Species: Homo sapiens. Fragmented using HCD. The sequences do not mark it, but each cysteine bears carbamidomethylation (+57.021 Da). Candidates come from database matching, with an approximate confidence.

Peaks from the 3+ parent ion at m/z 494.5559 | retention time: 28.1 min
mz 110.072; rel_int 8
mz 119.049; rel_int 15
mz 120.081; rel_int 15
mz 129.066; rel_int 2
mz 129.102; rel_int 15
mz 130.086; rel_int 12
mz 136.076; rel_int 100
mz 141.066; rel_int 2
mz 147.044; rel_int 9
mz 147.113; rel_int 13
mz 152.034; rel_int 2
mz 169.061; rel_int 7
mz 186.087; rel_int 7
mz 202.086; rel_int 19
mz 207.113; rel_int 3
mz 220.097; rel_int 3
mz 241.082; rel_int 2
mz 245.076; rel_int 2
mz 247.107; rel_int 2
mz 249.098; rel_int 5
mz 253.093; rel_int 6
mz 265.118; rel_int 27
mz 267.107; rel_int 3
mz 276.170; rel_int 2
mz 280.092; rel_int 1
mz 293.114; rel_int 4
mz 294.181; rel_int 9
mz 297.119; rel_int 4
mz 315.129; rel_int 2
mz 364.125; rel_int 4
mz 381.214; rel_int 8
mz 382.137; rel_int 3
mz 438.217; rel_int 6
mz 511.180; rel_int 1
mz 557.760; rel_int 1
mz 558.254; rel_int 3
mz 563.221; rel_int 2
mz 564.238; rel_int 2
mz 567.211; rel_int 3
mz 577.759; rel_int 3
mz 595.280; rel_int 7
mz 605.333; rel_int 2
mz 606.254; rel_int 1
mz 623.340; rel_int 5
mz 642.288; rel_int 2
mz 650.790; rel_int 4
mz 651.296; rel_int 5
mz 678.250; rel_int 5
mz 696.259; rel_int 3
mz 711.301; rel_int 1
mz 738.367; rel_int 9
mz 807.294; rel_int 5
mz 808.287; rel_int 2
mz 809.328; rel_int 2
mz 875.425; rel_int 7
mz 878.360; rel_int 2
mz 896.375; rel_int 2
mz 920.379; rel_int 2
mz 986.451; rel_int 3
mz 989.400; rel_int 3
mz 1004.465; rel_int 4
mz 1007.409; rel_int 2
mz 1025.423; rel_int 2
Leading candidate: YEGQEHDELSFK
Chance of being right: 99%
Modifications: none
Monoisotopic mass: 1480.6470 Da
Precursor mass error: -0.8 ppm
Matched intensity: 73%
From protein: Protein kinase C and casein kinase substrate in neurons protein 2 (PACSIN2, Q9UNF0)
Annotation:
mz,ion
147.113,y1
294.181,y2
381.214,y3
623.340,y5
738.367,y6
875.425,y7
438.217,y7 2+
1004.465,y8
595.280,y10 2+
293.114,b2
129.102,y1-H2O
130.086,y1-NH3
276.170,y2-H2O
605.333,y5-H2O
986.451,y8-H2O
557.760,y9-H2O 2+
558.254,y9-NH3 2+
650.790,y11-H2O 2+
265.118,a2
186.087,internal GQ
245.076,internal DE
249.098,internal EH-H2O
253.093,internal HD
267.107,internal EH
297.119,internal EGQ-H2O
315.129,internal EGQ
364.125,internal EHD-H2O
382.137,internal EHD
511.180,internal EHDE
110.072,imm. H
120.081,imm. F
136.076,imm. Y
651.296,y11-H2O 2+ isotope